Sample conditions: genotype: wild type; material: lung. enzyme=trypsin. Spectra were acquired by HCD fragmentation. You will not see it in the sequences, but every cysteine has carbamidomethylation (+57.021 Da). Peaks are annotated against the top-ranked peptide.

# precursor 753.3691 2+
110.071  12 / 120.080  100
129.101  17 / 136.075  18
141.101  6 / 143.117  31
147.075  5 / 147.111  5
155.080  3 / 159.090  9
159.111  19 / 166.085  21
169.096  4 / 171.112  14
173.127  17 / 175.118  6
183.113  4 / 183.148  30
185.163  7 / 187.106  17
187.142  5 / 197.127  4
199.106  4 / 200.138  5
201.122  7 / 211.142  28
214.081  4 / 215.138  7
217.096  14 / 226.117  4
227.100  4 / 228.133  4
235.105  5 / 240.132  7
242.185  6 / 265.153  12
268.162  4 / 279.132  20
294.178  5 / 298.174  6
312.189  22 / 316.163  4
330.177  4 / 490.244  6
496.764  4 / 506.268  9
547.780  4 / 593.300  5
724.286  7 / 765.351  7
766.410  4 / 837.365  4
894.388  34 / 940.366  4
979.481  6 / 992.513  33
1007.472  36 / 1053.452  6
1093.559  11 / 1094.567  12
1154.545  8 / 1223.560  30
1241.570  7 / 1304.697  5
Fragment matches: 120.080 is F immonium, 1007.472 is b(10), 894.388 is b(9), 143.117 is a(2), 1223.560 is b(12)-H2O, 166.085 is y(1), 159.111 is internal SV-CO, 187.106 is internal SV, 217.096 is internal FS-H2O, 171.112 is b(2), 110.071 is H immonium, 265.153 is y(2), 1154.545 is b(11), 765.351 is b(8), 1241.570 is b(12), 979.481 is a(10), 593.300 is b(6), 235.105 is internal FS, 169.096 is internal SV-H2O
Rank 1: AVIGDHGDEIFSVF, 99%
Theoretical neutral mass: 1504.7198 Da
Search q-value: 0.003
Precursor neutral mass: 1504.724 Da
Termini: one end was not made by the enzyme